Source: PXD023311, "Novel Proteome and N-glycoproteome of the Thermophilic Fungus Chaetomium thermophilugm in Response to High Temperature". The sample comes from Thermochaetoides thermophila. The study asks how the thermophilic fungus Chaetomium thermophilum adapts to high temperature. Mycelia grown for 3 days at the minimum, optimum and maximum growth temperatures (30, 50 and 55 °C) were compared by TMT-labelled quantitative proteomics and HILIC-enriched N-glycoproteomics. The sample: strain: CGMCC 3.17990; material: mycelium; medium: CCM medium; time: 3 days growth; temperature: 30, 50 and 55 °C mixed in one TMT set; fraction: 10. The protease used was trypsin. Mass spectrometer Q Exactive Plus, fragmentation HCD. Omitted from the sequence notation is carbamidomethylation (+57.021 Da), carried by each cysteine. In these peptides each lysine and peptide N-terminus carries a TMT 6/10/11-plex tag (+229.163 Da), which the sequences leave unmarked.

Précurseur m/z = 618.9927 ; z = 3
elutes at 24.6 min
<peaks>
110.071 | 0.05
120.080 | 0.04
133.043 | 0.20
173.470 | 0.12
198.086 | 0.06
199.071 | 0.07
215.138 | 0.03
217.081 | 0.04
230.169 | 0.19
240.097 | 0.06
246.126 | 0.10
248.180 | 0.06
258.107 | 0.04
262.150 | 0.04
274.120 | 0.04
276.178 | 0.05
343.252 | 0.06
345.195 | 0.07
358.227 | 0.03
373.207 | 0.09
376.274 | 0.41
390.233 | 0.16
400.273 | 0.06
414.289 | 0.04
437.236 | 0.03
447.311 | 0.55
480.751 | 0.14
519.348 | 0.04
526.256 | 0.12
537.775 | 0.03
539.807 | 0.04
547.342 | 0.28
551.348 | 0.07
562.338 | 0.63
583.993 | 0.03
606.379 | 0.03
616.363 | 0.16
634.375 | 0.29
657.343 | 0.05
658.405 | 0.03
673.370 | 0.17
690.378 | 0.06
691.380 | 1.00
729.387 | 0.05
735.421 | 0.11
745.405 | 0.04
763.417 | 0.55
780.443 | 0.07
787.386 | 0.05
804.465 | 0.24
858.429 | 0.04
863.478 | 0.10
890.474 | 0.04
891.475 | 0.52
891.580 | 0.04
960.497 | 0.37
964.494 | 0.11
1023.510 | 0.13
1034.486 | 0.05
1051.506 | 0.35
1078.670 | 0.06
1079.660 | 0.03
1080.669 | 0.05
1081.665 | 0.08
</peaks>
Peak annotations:
  376.274 y1
  447.311 y2
  562.338 y3
  691.380 y4
  804.465 y5
  964.494 y6
  343.252 b1
  400.273 b2
  547.342 b3
  634.375 b4
  763.417 b5
  891.475 b6
  1051.506 b7
  673.370 y4-H2O
  537.775 y7-H2O(2+)
  616.363 b4-H2O
  745.405 b5-H2O
  1034.486 b7-NH3
  519.348 a3
  606.379 a4
  735.421 a5
  863.478 a6
  1023.510 a7
  199.071 internal-SE-H2O
  217.081 internal-SE
  240.097 internal-EQ-H2O
  246.126 internal-CI-CO
  258.107 internal-EQ
  274.120 internal-CI
  120.080 immonium F
  133.043 immonium C(cam)
  230.169 whole tag
Candidate sequences:
1) LGFSEQCIEDAK [firm]
PTMs: only the fixed ones | Chemical formula: C75[13C]8H133N17[15N]2O26S | Theoretical neutral mass: 1853.9599 Da | Cleavages seen: 11 of 11 | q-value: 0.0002 | Precursor neutral mass: 1853.956 Da